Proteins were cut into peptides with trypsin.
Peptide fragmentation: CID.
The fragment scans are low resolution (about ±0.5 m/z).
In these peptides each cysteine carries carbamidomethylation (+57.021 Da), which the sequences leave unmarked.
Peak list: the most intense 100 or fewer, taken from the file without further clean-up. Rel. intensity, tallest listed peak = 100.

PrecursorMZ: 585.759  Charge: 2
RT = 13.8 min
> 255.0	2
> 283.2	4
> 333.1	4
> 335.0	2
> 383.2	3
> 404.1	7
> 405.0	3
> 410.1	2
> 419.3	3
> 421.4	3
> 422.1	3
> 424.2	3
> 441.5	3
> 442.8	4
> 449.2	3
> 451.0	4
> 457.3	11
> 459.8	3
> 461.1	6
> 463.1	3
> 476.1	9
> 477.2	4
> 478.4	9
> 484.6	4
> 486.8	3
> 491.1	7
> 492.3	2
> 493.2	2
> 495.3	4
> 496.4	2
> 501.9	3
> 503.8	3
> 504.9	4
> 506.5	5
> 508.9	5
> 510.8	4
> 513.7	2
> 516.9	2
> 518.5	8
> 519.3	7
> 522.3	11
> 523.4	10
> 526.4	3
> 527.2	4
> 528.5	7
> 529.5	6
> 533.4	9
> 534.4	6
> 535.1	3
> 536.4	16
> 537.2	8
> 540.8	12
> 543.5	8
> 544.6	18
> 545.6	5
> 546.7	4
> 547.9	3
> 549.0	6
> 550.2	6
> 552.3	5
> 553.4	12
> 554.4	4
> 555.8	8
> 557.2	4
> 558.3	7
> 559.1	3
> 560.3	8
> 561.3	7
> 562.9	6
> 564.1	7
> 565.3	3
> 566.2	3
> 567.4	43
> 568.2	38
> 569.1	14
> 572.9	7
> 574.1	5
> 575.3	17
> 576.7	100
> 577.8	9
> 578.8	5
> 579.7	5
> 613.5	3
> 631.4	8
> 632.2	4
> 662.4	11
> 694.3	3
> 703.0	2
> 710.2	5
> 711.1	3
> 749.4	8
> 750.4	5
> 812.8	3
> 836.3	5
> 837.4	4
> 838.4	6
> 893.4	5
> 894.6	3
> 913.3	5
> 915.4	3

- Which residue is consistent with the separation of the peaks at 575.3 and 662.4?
  Observed difference: 87.1. Matching residue: serine (S). Residue mass: 87.0.

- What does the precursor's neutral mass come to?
  Applying (m/z − 1.00728) × 2 yields 1169.503 Da.

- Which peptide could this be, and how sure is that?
  GGYGSSSGGGATGR
P(correct): 99%

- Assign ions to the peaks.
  {"422.1": "b5", "518.5": "y6", "575.3": "y7", "576.7": "precursor-H2O++", "662.4": "y8", "710.2": "b9", "711.1": "b9 iso1", "749.4": "y9 or b10-H2O", "838.4": "b11", "893.4": "y11", "894.6": "y11 iso1"}

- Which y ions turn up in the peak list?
  y6, y7, y8 and y11.

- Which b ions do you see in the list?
  b5, b9 and b11.

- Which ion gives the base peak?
  The ion at m/z 576.7 is precursor-H2O++, corresponding to the whole peptide after loss of water.

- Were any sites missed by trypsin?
  Zero.